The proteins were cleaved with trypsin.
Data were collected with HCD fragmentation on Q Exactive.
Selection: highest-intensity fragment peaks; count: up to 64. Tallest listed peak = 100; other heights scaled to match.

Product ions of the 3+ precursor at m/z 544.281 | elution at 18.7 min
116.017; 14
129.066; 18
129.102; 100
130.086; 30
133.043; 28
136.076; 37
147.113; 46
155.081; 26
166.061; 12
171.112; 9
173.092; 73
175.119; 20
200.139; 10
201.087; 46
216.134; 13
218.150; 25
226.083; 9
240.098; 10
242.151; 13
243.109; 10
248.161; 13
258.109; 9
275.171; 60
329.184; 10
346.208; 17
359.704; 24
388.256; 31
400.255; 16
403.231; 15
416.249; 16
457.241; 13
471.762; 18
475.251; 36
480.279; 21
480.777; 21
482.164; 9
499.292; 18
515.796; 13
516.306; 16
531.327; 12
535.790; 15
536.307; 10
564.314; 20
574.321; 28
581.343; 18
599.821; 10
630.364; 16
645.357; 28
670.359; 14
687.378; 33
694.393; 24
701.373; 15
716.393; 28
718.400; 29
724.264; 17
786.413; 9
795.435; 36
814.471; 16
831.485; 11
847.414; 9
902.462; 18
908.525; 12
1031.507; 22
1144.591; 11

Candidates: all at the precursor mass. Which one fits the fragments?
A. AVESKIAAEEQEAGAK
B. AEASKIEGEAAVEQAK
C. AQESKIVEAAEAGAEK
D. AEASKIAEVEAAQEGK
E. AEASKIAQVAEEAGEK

The answer is B. Compare the matched b and y ions: 6 for A, 11 for B, 3 for C, 4 for D and 4 for E.

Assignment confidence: 99%
Assignments: 147.113 y1, 218.150 y2, 346.208 y3, 475.251 y4, 574.321 y5, 645.357 y6, 716.393 y7, 902.462 y9, 1031.507 y10, 1144.591 y11, 201.087 b2, 129.102 y1-H2O, 130.086 y1-NH3, 200.139 y2-H2O, 329.184 y3-NH3, 457.241 y4-H2O, 173.092 a2, 240.098 internal GEA-H2O, 242.151 internal AAV, 258.109 internal GEA, 400.255 internal ASKI